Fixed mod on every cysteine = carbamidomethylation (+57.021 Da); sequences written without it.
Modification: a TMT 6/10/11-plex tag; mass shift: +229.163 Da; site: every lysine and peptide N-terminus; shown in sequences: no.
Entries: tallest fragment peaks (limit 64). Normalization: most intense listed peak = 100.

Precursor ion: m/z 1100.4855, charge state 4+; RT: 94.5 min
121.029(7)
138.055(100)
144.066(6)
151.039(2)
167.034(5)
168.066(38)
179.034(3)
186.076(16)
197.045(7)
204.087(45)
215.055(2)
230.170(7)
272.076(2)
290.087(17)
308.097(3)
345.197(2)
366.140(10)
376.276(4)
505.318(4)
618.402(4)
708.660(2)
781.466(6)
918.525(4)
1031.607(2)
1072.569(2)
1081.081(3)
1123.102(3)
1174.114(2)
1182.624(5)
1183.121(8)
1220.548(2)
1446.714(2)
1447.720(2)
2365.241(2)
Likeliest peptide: DN(HexNAc4Hex5NeuGc2)ATQEEILHYLEK at M+1 0.90
Modifications: an N-glycan of composition HexNAc4Hex5NeuGc2 on N2; Chemical formula: C174[13C]8H291N27[15N]2O94; Monoisotopic mass: 4396.9091 Da; Explained intensity: 86%; Neutral mass: 4397.913 Da (M+1 peak)
Marked peaks: HexNAc fragment oxonium (138.055), HexNAc fragment oxonium (144.066), HexNAc-2H2O oxonium (168.066), HexNAc-H2O oxonium (186.076), HexNAc oxonium (204.087), intact tag (230.170), NeuGc-H2O oxonium (290.087), NeuGc oxonium (308.097), b1 (345.197), HexHexNAc oxonium (366.140), y1 (376.276), y2 (505.318), y3 (618.402), y4 (781.466), y5 (918.525), y6 (1031.607), Y0²⁺ (1081.081), Y1²⁺ (1182.624), Y1²⁺ isotope (1183.121)

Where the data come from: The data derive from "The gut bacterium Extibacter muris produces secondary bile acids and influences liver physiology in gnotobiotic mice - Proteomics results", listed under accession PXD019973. Biological source: Mus musculus. Experimental condition: material: liver. Peptides were produced with trypsin as the protease. Measurements were performed with Q Exactive HF as the instrument.